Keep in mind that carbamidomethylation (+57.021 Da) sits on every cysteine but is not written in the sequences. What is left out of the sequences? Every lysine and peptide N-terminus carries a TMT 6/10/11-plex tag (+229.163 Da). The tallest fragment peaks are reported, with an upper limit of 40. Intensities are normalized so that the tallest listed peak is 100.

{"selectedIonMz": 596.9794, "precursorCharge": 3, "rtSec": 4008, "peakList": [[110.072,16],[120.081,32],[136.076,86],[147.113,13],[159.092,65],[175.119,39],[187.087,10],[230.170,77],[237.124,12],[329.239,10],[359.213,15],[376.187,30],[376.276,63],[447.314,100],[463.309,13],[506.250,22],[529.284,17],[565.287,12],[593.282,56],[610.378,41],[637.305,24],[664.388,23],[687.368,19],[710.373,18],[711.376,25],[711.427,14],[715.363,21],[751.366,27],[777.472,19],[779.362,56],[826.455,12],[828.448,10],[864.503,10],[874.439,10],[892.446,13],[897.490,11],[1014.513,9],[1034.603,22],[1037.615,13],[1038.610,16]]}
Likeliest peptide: EM[Oxidation]SWIADTYAK
Match probability: 99%
Runners-up: none found
Mods: oxidation on M2; Precursor error: -0.3 ppm; Intensity explained: 67%; Bond coverage: 10 of 10; Taxon: Drosophila melanogaster
Ions assigned:
* 447.31 = y2
* 136.08 = imm. Y
* 230.17 = tag ion
* 159.09 = imm. W
* 376.28 = y1
* 779.36 = b4
* 593.28 = b3
* 610.38 = y3
* 751.37 = a4
* 506.25 = b2
* 715.36 = b4-CH4SO
* 529.28 = b3-CH4SO
* 359.21 = b1
* 711.43 = y4
* 892.45 = b5
* 565.29 = a3
* 826.46 = y5
* 897.49 = y6
* 828.45 = b5-CH4SO
* 874.44 = b5-H2O
* 1014.51 = b7-CH4SO

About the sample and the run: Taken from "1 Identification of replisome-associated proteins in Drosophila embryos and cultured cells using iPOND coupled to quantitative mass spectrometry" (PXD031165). The sample originates from Drosophila melanogaster. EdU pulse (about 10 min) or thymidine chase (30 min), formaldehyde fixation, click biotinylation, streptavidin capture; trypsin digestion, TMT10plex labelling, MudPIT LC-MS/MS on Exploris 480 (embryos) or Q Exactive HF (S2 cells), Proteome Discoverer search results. The sample: extract: iPOND streptavidin pull-down of EdU-labelled nascent chromatin; multiplexed conditions: EdU pulse and thymidine chase replicates. Enzyme: trypsin. Spectra were acquired by HCD fragmentation.